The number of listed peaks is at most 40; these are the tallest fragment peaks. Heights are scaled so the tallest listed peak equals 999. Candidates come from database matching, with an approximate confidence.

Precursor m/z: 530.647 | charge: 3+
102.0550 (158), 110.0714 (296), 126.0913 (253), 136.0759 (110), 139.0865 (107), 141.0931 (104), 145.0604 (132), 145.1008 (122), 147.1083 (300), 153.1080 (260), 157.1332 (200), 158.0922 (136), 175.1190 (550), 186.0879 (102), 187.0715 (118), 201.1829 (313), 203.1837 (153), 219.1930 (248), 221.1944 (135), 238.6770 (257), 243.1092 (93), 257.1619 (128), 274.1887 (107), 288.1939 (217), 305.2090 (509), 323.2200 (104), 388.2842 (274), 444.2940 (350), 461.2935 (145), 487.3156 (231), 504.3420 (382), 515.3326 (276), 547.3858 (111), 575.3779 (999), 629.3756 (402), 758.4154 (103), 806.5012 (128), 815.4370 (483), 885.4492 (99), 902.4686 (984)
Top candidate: (+304.21)-KAAISGENAGLVR
ID confidence: 70%
Alternatives: K(+304.21)AAISGENAGLVR 30%
Too few site-determining ions to place the modification firmly.
Observed mass: 1588.919 Da
Annotated peaks, taking the likeliest candidate: imm E at 102.0550 | internal SG at 145.0604 | y1-NH3 at 158.0922 | y1 at 175.1190 | internal NA at 186.0879 | internal GE at 187.0715 | internal NAG at 243.1092 | y2-NH3 at 257.1619 | y2 at 274.1887 | b3 2+ at 288.1939 | y4 at 444.2940 | b2-NH3 at 487.3156 | b2 at 504.3420 | y5 at 515.3326 | a3 at 547.3858 | b3 at 575.3779 | y6 at 629.3756 | y7 at 758.4154 | y8 at 815.4370 | y9-NH3 at 885.4492 | y9 at 902.4686

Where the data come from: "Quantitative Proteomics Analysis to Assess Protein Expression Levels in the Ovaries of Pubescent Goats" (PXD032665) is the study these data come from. Species: Capra hircus. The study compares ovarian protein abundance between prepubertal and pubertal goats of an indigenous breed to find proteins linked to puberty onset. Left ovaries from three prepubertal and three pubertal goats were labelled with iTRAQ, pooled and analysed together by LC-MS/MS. Recorded for this sample: strain: Anhui white goat; material: ovary; itraq mix: prepubertal and pubertal ovaries. enzyme=trypsin. Data were collected on Q Exactive HF.